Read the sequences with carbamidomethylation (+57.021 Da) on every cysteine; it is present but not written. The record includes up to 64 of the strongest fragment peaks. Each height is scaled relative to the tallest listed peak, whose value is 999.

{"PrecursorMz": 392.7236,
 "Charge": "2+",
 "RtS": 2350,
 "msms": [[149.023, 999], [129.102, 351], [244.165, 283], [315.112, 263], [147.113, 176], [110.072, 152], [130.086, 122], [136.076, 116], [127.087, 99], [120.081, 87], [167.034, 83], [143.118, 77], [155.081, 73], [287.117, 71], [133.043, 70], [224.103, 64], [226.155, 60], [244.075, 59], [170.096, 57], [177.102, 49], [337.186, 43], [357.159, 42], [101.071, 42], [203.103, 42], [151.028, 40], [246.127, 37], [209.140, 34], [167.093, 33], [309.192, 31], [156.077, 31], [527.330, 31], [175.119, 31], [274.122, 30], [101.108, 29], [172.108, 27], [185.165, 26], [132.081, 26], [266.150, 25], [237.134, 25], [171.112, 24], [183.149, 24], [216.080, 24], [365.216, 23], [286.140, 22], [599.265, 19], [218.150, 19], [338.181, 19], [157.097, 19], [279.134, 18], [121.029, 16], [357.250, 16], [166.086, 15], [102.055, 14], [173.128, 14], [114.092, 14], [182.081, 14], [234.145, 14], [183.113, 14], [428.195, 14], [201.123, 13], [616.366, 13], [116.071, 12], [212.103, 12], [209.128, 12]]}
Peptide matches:
#1 [Delta:H(2)C(2)]-AGCLIPK	very likely, 90%
Mods: an acetaldehyde adduct on the N-terminus | Calculated monoisotopic mass: 783.4313 Da | Precursor mass error: +1.7 ppm | Explained intensity: 37% | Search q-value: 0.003 | From protein: Albumin (ALB, A0A3Q2I2E9) | Position in protein: 235-241 | Organism: Equus caballus | Measured neutral mass: 783.433 Da | Order taken from the database: A1-G2
Ions assigned: y1-H2O+ = 129.102 | y2+ = 244.165 | b3+ = 315.112 | y1+ = 147.113 | y1-NH3+ = 130.086 | a2+ = 127.087 | b2+ = 155.081 | a3+ = 287.117 | imm. C(cam) = 133.043 | y2-H2O+ = 226.155 | imm. K = 101.108 | y3+ = 357.250 | b4+ = 428.195

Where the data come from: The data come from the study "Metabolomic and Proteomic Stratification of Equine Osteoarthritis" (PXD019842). The sample was taken from Equus caballus. Enzyme: trypsin. What were the spectra measured on? Q Exactive.